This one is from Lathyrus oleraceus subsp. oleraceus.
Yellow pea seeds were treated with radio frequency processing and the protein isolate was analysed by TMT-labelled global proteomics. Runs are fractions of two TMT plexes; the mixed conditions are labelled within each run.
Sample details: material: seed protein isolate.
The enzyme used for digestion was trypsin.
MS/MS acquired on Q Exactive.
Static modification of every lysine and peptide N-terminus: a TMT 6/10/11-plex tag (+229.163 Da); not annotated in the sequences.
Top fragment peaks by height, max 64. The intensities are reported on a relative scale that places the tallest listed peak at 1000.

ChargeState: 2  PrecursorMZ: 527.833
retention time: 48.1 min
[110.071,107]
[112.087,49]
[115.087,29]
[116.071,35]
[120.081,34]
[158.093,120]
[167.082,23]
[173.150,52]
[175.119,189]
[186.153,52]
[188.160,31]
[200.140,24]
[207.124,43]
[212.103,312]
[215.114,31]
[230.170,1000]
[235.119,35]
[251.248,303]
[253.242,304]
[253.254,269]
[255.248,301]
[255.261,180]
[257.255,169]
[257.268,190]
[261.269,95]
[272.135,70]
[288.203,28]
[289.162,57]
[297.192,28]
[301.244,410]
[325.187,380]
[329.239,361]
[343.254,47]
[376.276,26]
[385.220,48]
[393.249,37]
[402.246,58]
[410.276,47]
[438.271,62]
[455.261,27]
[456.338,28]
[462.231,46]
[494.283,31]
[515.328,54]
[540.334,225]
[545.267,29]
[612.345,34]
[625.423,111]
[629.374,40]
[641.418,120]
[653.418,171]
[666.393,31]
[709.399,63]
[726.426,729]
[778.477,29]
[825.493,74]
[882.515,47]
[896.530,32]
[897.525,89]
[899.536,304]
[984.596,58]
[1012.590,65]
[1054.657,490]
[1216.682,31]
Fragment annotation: y1 at 175.119 | y3 at 289.162 | y4 at 402.246 | y5 at 515.328 | y6 at 629.374 | y7 at 726.426 | b1 at 329.239 | b3 at 540.334 | b4 at 653.418 | y1-NH3 at 158.093 | y2-NH3 at 215.114 | y3-NH3 at 272.135 | y4-NH3 at 385.220 | y6-NH3 at 612.345 | y7-NH3 at 709.399 | a1 at 301.244 | a4 at 625.423 | precursor at 1054.657 | internal PNL at 325.187 | internal PNLI at 438.271 | immonium R-NH3 at 112.087 | whole tag at 230.170
Match: VPNLIGGR (almost certain)
Chemical formula: C44[13C]4H84N13[15N]O12; Theoretical neutral mass: 1053.6498 Da; Intensity explained: 55%; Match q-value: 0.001; From protein: methylmalonate-semialdehyde dehydrogenase (CoA acylating) (KIW84_072668, A0A9D4VLW2); Position in protein: 75-82; Organism: Pisum sativum; Precursor neutral mass: 1053.651 Da; Stretches of unproven order: none